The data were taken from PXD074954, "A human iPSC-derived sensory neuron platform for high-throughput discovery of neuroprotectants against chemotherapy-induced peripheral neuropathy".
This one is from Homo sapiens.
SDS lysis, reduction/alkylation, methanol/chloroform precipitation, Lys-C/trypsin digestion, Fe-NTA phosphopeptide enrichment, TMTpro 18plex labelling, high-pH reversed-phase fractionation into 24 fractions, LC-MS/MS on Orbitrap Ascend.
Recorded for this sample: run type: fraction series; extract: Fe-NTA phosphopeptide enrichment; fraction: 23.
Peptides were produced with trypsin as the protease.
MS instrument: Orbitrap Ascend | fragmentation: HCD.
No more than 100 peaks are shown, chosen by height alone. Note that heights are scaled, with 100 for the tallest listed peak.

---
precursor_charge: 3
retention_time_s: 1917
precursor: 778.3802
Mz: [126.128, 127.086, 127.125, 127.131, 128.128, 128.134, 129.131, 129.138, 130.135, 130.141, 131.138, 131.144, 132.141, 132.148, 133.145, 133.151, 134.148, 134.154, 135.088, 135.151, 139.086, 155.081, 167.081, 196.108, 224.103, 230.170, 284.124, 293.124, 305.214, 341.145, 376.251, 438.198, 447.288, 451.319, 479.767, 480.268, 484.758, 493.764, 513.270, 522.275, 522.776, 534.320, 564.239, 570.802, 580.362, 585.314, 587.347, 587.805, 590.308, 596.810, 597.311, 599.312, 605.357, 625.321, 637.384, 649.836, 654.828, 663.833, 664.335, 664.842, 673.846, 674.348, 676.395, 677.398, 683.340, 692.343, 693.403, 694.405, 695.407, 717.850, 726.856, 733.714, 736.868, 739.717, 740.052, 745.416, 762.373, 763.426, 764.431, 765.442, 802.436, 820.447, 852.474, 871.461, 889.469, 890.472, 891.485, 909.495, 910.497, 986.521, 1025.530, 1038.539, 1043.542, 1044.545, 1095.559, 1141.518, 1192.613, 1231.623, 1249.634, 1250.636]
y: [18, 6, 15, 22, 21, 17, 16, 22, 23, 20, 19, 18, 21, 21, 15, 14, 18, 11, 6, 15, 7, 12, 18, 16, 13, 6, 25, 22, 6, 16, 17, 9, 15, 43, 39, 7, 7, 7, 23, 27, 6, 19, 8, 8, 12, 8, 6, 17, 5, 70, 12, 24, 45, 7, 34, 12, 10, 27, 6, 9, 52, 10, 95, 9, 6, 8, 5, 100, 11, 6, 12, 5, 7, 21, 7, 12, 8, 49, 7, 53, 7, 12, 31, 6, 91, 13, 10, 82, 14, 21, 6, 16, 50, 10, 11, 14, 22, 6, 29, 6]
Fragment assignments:
126.13 → reporter ion
127.09 → int. PG-CO
127.13 → reporter ion
127.13 → reporter ion
128.13 → reporter ion
128.13 → reporter ion
129.13 → reporter ion
129.14 → reporter ion
130.14 → reporter ion
130.14 → reporter ion
131.14 → reporter ion
131.14 → reporter ion
132.14 → reporter ion
132.15 → reporter ion
133.15 → reporter ion
133.15 → reporter ion
134.15 → reporter ion
134.15 → reporter ion
135.15 → reporter ion
155.08 → int. PG
284.12 → int. PGE
305.21 → intact tag
341.15 → int. GPGE
376.25 → b1
438.20 → int. PGPGE
447.29 → b2
451.32 → y1
534.32 → b3
580.36 → y2
587.35 → b4-H2O
587.81 → y10-H2O++
596.81 → y10++
597.31 → y10++ isotope
605.36 → b4
625.32 → y11++
637.38 → y3
673.85 → y12++
674.35 → y12++ isotope
676.40 → b5
677.40 → b5 isotope
694.41 → y4
695.41 → y4 isotope
736.87 → y14-H3PO4++
745.42 → b6-H2O
763.43 → b6
764.43 → b6 isotope
765.44 → y5
802.44 → b7-H2O
820.45 → b7
852.47 → y6
889.47 → b8-H3PO4
890.47 → b8-H3PO4 isotope
909.50 → y7
910.50 → y7 isotope
986.52 → b9-H3PO4
1038.54 → y8
1043.54 → b10-H3PO4
1044.55 → b10-H3PO4 isotope
1095.56 → y9
1141.52 → b10
1192.61 → y10
1231.62 → y11-H2O
1249.63 → y11
1250.64 → y11 isotope
Putative peptide: [TMTpro]-AASAASGS[Phospho]PGPGEGSAGGEK[TMTpro]
Match probability: 99%
Calculated mass: 2332.1193 Da
Mass error: -0.2 ppm
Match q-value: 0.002
Taxon: Homo sapiens